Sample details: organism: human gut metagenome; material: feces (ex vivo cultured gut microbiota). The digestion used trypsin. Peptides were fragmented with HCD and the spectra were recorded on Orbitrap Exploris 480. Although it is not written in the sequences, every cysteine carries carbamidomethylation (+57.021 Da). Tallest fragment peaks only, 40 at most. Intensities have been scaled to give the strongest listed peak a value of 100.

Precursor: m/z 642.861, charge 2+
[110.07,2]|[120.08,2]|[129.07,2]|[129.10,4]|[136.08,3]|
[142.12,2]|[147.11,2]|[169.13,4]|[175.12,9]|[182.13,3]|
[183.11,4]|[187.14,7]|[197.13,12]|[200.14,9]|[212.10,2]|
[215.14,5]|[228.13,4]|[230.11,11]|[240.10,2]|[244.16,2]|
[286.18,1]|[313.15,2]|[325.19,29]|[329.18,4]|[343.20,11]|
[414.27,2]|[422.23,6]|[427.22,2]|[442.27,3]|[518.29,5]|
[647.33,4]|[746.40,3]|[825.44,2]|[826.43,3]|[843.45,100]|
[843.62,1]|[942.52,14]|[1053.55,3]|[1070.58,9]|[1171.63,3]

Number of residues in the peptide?
It contains 11 residues.

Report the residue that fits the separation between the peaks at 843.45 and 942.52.
Here the gap is 99.07, a match for valine (V) with its residue mass of 99.07.

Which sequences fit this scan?
ITQVPVETIER
Confidence: 0.99

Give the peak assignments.
175.12 = y1 | 187.14 = a2 | 197.13 = b2-H2O | 200.14 = int. QV-CO | 212.10 = int. TQ-H2O | 215.14 = b2 | 228.13 = int. QV | 230.11 = int. TQ | 325.19 = b3-H2O | 329.18 = int. TQV | 343.20 = b3 | 414.27 = a4 | 422.23 = y7++ | 427.22 = int. PVET | 442.27 = b4 | 518.29 = y4 | 647.33 = y5 | 746.40 = y6 | 825.44 = y7-H2O | 826.43 = y7-NH3 | 843.45 = y7 | 942.52 = y8 | 1053.55 = y9-NH3 | 1070.58 = y9 | 1171.63 = y10

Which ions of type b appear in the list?
b2, b3 and b4.

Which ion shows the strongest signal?
The peak at m/z 843.45 is assigned to y7, which represents the last 7 residues (PVETIER), charge 1+.